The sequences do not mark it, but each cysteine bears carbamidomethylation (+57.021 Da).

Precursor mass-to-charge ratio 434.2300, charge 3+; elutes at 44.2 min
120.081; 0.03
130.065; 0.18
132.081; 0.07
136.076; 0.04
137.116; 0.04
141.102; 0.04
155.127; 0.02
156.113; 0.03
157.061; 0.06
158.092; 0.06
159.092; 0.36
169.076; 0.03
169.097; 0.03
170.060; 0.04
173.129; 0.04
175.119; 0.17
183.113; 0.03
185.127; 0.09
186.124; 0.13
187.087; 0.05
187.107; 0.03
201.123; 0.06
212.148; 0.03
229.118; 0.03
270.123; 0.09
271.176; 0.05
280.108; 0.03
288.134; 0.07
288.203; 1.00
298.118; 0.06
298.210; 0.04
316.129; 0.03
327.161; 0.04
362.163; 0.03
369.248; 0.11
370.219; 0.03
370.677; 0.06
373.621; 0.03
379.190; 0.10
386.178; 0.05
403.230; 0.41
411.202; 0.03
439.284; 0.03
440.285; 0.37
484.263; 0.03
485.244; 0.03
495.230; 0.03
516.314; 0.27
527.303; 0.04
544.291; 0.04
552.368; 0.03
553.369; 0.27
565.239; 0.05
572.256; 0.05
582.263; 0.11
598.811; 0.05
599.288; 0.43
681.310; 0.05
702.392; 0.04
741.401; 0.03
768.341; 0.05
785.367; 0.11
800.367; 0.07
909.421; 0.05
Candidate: NVRNDWLDLR
Reliability: 99%
Mods: none
Formula: C56H89N19O17
Cleavages seen: 7 of 9
From protein: WD repeat-containing protein 74 (WDR74, Q6RFH5)
Organism: Homo sapiens
Order not fixed by the main ion series: N1-R3
Peak identities:
158.092	y1-NH3
159.092	Imm-W
175.119	y1
186.124	a2
201.123	internal-LD-CO
229.118	internal-LD
271.176	y2-NH3
288.203	y2
370.219	b3
386.178	internal-RND
403.230	y3
484.263	b4
485.244	internal-VRND
516.314	y4
572.256	internal-RNDW
582.263	b5-NH3
599.288	b5
702.392	y5
768.341	b6-NH3
785.367	b6

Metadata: The sample material stems from Homo sapiens. Sample details: strain: HEK293; material: cells; extract: total proteome; method: SILAC labelling; fraction: 09. Digestion protease: trypsin. Ion dissociation was performed by HCD.